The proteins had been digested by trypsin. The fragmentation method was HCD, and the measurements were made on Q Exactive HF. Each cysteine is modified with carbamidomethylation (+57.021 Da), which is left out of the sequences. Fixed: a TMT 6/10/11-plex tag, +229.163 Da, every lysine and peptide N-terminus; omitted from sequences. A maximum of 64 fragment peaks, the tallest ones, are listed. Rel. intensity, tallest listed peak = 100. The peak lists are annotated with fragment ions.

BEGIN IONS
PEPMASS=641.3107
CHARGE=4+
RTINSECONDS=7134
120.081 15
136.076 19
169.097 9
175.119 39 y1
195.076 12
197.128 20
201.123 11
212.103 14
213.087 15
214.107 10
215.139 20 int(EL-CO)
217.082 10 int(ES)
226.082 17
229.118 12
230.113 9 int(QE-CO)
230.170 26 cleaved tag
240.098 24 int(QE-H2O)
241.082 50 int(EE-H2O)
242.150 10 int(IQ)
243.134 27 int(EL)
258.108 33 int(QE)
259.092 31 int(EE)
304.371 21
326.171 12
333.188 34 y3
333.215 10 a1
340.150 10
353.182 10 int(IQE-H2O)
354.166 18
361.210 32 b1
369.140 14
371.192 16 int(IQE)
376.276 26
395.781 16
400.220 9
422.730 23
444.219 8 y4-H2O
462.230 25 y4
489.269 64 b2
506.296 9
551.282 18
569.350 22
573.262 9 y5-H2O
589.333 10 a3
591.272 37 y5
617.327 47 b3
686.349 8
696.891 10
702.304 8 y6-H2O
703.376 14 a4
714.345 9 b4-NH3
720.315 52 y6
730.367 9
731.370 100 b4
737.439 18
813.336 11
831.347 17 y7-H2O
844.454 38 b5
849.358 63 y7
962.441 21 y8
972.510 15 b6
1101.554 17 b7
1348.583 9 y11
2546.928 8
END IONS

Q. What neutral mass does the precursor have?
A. It is 2561.214 Da, since (m/z − 1.00728) × 4 gives that value.

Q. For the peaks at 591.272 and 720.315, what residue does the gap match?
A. Measured gap 129.043 versus residue mass 129.043: a match to glutamate (E).

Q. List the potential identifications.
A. MQQNIQELEEQLEEEESAR (0.99)

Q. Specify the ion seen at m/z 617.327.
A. The ion b3 accounts for m/z 617.327: the first 3 residues (MQQ), charge 1+.

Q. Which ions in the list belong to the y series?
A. y1, y3, y4, y5, y6, y7, y8 and y11.

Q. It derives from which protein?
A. Myosin-9 (MYH9, P35579), residues 941 to 959.

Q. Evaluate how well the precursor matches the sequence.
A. With a calculated m/z of 641.3102, the error comes to +0.7 ppm.